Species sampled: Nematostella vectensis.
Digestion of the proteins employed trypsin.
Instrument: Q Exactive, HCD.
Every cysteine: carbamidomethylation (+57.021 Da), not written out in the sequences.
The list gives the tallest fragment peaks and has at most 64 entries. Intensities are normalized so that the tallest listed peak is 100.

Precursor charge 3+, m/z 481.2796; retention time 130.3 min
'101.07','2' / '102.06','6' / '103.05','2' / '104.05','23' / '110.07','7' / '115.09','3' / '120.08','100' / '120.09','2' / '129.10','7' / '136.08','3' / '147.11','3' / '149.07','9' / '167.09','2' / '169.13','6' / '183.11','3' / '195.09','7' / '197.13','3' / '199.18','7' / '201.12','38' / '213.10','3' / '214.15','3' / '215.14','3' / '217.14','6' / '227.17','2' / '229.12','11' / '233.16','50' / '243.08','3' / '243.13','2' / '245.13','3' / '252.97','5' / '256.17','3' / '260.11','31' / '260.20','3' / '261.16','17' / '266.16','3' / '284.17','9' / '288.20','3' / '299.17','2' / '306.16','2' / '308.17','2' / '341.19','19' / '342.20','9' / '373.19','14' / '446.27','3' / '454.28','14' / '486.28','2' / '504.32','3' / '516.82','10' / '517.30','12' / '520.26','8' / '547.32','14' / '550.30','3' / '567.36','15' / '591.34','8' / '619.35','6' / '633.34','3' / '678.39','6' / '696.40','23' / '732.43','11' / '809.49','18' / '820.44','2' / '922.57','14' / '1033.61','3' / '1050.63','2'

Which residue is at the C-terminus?
Lysine, symbol K.

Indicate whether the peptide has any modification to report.
No reportable modification.

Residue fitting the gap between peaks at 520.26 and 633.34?
The spacing of 113.08 matches leucine or isoleucine (L/I), whose residue mass is 113.08.

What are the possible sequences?
FLMQILELIGHK
How sure: 0.99

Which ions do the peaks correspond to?
101.07  immonium Q
102.06  immonium E
104.05  immonium M
110.07  immonium H
120.08  immonium F
129.10  y1-H2O
147.11  y1
167.09  int GH-CO
195.09  int GH
199.18  int IL-CO
215.14  int LE-CO
217.14  int LM-CO
227.17  int IL
233.16  a2
243.13  int LE
245.13  int LM
260.11  int MQ
261.16  b2
266.16  y2-H2O
284.17  y2
308.17  int IGH
341.19  y3
373.19  int LMQ
454.28  y4
486.28  int LMQI
516.82  y9-H2O²⁺
517.30  y9-NH3²⁺
520.26  b4
567.36  y5
591.34  y10²⁺
633.34  b5
678.39  y6-H2O
696.40  y6
809.49  y7
922.57  y8
1033.61  y9-NH3
1050.63  y9

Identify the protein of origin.
N-alpha-acetyltransferase 40 (NEMVEDRAFT_v1g233638, A7SV95), residues 143 to 154.

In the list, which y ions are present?
y1, y2, y3, y4, y5, y6, y7, y8, y9 and y10.

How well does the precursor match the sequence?
We calculate m/z 481.2794, so the error is +0.5 ppm.